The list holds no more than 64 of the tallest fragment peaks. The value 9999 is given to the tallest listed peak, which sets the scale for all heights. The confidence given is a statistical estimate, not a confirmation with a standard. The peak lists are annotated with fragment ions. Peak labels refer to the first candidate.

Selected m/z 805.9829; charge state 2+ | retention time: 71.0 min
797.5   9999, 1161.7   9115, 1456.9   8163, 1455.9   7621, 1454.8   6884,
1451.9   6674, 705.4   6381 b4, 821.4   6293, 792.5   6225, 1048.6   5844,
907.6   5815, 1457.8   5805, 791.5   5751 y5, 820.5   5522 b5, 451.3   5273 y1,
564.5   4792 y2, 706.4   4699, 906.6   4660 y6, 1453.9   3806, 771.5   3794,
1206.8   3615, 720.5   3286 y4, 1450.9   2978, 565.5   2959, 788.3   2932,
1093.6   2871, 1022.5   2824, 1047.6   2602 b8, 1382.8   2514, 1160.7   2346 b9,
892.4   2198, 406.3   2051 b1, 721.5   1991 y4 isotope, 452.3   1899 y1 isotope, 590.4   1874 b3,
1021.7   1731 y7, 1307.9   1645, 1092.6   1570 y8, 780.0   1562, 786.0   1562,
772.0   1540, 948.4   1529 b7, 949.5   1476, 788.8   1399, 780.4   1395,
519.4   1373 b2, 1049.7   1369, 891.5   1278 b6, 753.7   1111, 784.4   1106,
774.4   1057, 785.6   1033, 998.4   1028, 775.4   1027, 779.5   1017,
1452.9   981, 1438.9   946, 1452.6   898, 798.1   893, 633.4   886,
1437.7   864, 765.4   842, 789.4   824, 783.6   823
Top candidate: (tmtpro)-TLADDAGVLK(tmtpro)
Est. probability: 0.99
Other candidates: none found
Modified residues: a TMTpro tag on the N-terminus and a TMTpro tag on K10; Molecular formula: C59[13C]14H125N13[15N]4O22; Monoisotopic mass: 1609.9536 Da; Precursor error: -1.5 ppm; Bond coverage: 9 of 9; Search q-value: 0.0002; Source protein: Secreted protein (KY5_1819c, A0A291Q5S1); Protein positions: 271-280; Protein's organism: Streptomyces formicae; Residues the ladder does not order: none

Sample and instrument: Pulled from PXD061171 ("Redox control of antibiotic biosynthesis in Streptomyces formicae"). Organism of origin: Streptomyces formicae. The study examines how the formicamycin biosynthetic gene cluster in Streptomyces formicae is regulated by its pathway-specific regulators, including the redox-sensitive MarR-family repressor ForJ. Whole-cell proteomics compared wild type with a forJ deletion mutant grown on solid medium, using TMT16plex multiplexing with high-pH reversed-phase fractionation. Experimental condition: material: whole-cell biomass; medium: SFM agar; time: 5 days growth. Protease used: trypsin. Fragmentation was carried out by CID, with Orbitrap Eclipse as the instrument. Fragment tolerance: 0.5 m/z.